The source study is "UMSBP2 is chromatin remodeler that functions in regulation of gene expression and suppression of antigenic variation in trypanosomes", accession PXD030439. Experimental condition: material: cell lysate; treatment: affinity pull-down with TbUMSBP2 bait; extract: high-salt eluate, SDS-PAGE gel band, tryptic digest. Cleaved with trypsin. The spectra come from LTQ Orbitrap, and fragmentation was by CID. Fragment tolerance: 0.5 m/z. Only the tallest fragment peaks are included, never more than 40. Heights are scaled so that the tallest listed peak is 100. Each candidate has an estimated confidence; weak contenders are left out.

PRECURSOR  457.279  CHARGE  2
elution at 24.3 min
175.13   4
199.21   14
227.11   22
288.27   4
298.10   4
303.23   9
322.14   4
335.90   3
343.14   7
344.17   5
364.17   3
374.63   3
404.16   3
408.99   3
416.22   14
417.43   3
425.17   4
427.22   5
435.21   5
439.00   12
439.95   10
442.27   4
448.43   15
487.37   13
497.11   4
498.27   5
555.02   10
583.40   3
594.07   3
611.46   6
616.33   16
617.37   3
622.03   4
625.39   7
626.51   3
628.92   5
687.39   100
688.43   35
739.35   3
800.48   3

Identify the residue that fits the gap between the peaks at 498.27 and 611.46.
It works out to 113.19, which fits leucine or isoleucine (L/I) (residue mass 113.08).

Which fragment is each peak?
y1 at 175.13 | y2 at 303.23 | y3 at 416.22 | y4 at 487.37 | y5 at 616.33 | y6 at 687.39 | y7 at 800.48 | b2 at 227.11 | b3 at 298.10 | b4 at 427.22 | b5 at 498.27 | b6 at 611.46 | b7 at 739.35 | a2 at 199.21 | a6 at 583.40 | parent-H2O²⁺ at 448.43 | y5 isotope at 617.37 | y6 isotope at 688.43

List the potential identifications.
LLAEAIQR (confidence 99%)

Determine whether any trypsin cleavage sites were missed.
The peptide contains none.

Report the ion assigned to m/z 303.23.
That's y2 at m/z 303.23, in other words the last 2 residues (QR), charge 1+.

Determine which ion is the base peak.
m/z 687.39 corresponds to y6, i.e. the last 6 residues (AEAIQR), charge 1+.

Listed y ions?
y1, y2, y3, y4, y5, y6 and y7.